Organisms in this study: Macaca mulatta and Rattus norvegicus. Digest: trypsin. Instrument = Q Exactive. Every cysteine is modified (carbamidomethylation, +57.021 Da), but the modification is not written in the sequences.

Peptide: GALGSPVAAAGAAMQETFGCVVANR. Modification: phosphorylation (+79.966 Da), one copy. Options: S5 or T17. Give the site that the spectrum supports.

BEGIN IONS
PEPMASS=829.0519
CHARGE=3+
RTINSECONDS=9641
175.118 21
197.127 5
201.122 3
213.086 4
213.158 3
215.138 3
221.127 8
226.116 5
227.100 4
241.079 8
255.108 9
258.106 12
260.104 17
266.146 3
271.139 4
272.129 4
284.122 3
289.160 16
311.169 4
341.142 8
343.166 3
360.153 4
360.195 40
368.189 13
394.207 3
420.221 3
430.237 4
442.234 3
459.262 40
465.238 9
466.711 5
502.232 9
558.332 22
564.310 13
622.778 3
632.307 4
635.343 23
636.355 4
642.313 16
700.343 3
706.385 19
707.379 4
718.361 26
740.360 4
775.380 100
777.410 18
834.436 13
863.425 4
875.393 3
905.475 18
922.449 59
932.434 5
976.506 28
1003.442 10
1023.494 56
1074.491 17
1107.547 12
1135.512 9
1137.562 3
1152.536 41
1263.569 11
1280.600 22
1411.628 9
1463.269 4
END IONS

Checked against y9 at 1023.494, y10 at 1152.536 and y11 at 1280.600: S5 fits, no fit for T17. Modification site S5, peptide GALGS[+79.9663]PVAAAGAAMQETFGCVVANR.

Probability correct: 99%
Ion assignments:
- 775.38: y7
- 922.45: y8
- 1023.49: y9
- 1152.54: y10
- 360.20: y3
- 459.26: y4
- 976.51: b13-H3PO4
- 718.36: y6
- 635.34: b8-H3PO4
- 1280.60: y11
- 558.33: y5
- 175.12: y1
- 706.39: b9-H3PO4
- 905.48: b12-H3PO4
- 777.41: b10-H3PO4
- 1074.49: b13
- 260.10: internal-MQ
- 289.16: y2
- 834.44: b11-H3PO4
- 564.31: b7-H3PO4
- 368.19: b5-H3PO4
- 1107.55: b14-H3PO4
- 258.11: internal-QE
- 1263.57: y11-NH3
- 1003.44: b12
- 465.24: b6-H3PO4
- 1135.51: y10-NH3
- 1411.63: y12
- 197.13: internal-PV
- 271.14: internal-AAAG
- 272.13: y2-NH3
- 875.39: b10
- 343.17: y3-NH3
- 442.23: y4-NH3